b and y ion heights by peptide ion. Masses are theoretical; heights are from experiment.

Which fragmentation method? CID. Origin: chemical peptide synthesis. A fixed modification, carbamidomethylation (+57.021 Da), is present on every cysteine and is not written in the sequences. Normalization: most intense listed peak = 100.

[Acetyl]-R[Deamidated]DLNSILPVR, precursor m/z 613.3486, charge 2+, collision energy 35
175.119 2 y1
200.103 4 b1
315.130 3 b2
342.724 1 y6 2+
371.240 100 y3
428.214 4 b3
456.287 1 y8 2+
476.759 1 b8 2+
484.324 52 y4
526.293 4 b9 2+
542.257 7 b4
597.408 10 y5
629.289 6 b5
684.440 6 y6
742.373 18 b6
798.483 7 y7
855.457 73 b7
911.567 3 y8
1026.594 21 y9
1051.578 7 b9

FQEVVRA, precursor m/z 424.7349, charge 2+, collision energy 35
246.156 7 y2
276.134 58 b2
345.224 10 y3
351.201 7 y6 2+
380.211 20 b6 2+
405.177 12 b3
444.293 18 y4
504.245 5 b4
573.336 100 y5
603.314 2 b5
701.394 2 y6

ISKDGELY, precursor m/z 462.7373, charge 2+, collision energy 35
182.081 63 y1
201.123 20 b2
295.165 16 y2
329.218 3 b3
362.679 4 y6 2+
372.200 12 b7 2+
406.195 2 y7 2+
444.245 7 b4
481.229 1 y4
501.267 2 b5
596.256 5 y5
630.309 25 b6
724.351 65 y6
743.393 100 b7
811.383 73 y7

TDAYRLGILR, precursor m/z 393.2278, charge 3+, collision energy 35
217.082 13 b2
288.119 3 b3
364.250 4 y6 2+
445.782 11 y7 2+
458.309 2 y4
481.301 100 y8 2+
538.814 23 y9 2+

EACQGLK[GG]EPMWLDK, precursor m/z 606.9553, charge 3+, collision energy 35
201.087 5 b2
262.140 5 y2
281.155 1 y4 2+
361.118 1 b3
375.224 8 y3
395.202 51 y6 2+
451.213 6 b7 2+
459.723 5 y7 2+
489.176 2 b4
515.735 7 b8 2+
546.198 2 b5
561.303 13 y4
564.261 4 b9 2+
580.792 43 y8 2+
629.781 1 b10 2+
637.334 6 y9 2+
659.282 5 b6
665.845 20 y10 2+
692.344 7 y5
722.821 2 b11 2+
729.874 11 y11 2+
779.363 4 b12 2+
789.396 100 y6
809.889 23 y12 2+
836.877 2 b13 2+
845.408 2 y13 2+
901.420 3 b7
918.439 25 y7
1030.462 2 b8

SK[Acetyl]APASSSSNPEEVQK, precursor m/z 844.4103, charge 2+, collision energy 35
258.145 8 b2
275.171 2 y2
329.182 40 b3
374.240 5 y3
497.272 6 b5
503.282 4 y4
584.304 5 b6
632.325 2 y5
671.336 8 b7
680.323 48 y13 2+
707.328 3 b14 2+
715.842 56 y14 2+
729.378 40 y6
758.368 3 b8
800.894 1 y15 2+
930.453 9 y8
959.443 18 b10
1017.485 15 y9
1104.517 21 y10
1185.538 3 b12
1191.549 23 y11
1262.586 3 y12
1314.581 8 b13
1359.639 100 y13
1413.649 10 b14
1430.676 24 y14
1541.708 5 b15

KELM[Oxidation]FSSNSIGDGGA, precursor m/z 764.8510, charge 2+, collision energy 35
258.145 1 b2
319.125 4 y4
371.229 5 b3
376.146 35 y5
489.230 15 y6
518.264 15 b4
520.740 2 b9 2+
576.262 16 y7
577.282 7 b10 2+
605.792 4 b11 2+
663.306 28 b12 2+
665.333 31 b5
690.305 8 y8
691.816 13 b13 2+
720.327 34 b14 2+
752.365 16 b6
777.337 6 y9
839.397 10 b7
864.369 17 y10
953.440 20 b8
1011.438 17 y11
1040.472 21 b9
1153.556 100 b10
1158.473 8 y12
1210.577 16 b11
1271.557 4 y13
1325.604 9 b12
1400.600 1 y14

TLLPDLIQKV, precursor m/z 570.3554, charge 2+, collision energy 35
215.139 32 b2
246.181 5 y2
328.223 25 b3
374.240 4 y3
406.747 11 y7 2+
463.289 54 y8 2+
487.324 2 y4
511.816 9 b9 2+
600.408 2 y5
653.387 5 b6
715.435 2 y6
766.471 6 b7
812.488 100 y7
894.529 10 b8
925.572 29 y8
1022.624 1 b9

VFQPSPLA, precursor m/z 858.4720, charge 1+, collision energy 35
300.192 18 y3
375.203 7 b3
387.224 3 y4
472.255 19 b4
484.277 100 y5
559.287 20 b5
612.335 13 y6
656.340 2 b6
759.404 2 y7
769.424 28 b7

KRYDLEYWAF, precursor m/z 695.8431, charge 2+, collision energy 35
237.123 3 y2
285.203 1 b2
423.203 4 y3
484.745 4 b7 2+
563.294 22 b4
577.785 37 b8 2+
586.266 4 y4
613.304 100 b9 2+
631.796 7 y9 2+
676.378 9 b5
805.420 16 b6
828.393 3 y6
968.484 21 b7
1154.563 9 b8
1225.600 3 b9
1262.584 2 y9

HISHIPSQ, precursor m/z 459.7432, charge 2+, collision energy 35
147.076 9 y1
234.108 7 y2
251.150 10 b2
294.666 1 b5 2+
331.161 100 y3
338.182 6 b3
343.193 6 b6 2+
386.709 9 b7 2+
444.245 10 y4
475.241 7 b4
588.325 95 b5
668.336 13 y6
685.378 3 b6
772.410 6 b7
781.420 3 y7

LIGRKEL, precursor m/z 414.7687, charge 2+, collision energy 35
132.102 2 y1
220.653 1 b4 2+
227.175 13 b2
284.700 1 b5 2+
301.685 6 y5 2+
349.221 51 b6 2+
358.227 85 y6 2+
389.239 4 y3
440.298 2 b4
568.393 12 b5
602.362 100 y5
697.436 4 b6
715.446 10 y6

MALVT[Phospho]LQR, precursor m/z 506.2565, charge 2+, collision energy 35
175.119 46 y1
203.085 59 b2
303.178 52 y2
316.169 75 b3
405.218 98 y6 2+
415.237 53 b4
416.262 32 y3
440.736 26 y7 2+
597.276 97 y4
696.344 100 y5
709.335 7 b6
809.428 91 y6
837.394 14 b7
880.465 23 y7